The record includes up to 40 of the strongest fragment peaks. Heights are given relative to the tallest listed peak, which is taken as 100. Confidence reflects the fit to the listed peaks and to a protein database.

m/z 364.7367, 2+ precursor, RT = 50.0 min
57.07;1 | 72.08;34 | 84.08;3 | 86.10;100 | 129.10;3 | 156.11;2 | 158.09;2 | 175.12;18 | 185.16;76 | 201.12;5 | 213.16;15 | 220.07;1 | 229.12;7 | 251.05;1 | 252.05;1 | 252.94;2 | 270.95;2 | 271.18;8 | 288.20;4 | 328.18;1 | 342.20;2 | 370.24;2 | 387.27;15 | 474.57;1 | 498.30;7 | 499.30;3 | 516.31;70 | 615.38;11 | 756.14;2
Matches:
1. VLGGGVVK | 60%
Precursor neutral mass: 727.459 Da
Ions assigned:
57.07;1 <none> | 72.08;34 <imm V> | 84.08;3 <imm K-NH3> | 86.10;100 <imm L/I> | 129.10;3 <y1-H2O> | 156.11;2 <none> | 158.09;2 <none> | 175.12;18 <none> | 185.16;76 <a2> | 201.12;5 <none> | 213.16;15 <b2> | 220.07;1 <none> | 229.12;7 <none> | 251.05;1 <none> | 252.05;1 <none> | 252.94;2 <none> | 270.95;2 <none> | 271.18;8 <none> | 288.20;4 <none> | 328.18;1 <none> | 342.20;2 <none> | 370.24;2 <none> | 387.27;15 <none> | 474.57;1 <none> | 498.30;7 <none> | 499.30;3 <none> | 516.31;70 <y6> | 615.38;11 <none> | 756.14;2 <none>

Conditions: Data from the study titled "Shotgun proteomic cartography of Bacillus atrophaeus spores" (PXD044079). Sample organism: Bacillus atrophaeus ATCC 9372. Spore proteins briefly migrated on SDS-PAGE, excised as a single band, trypsin digested, and analysed by LC-MS/MS on a Q Exactive HF. Conditions of this sample: strain: ATCC 9372; material: spores; extract: SDS-PAGE single band, trypsin digest. The peptides come from proteins digested with trypsin. The data come from Q Exactive HF.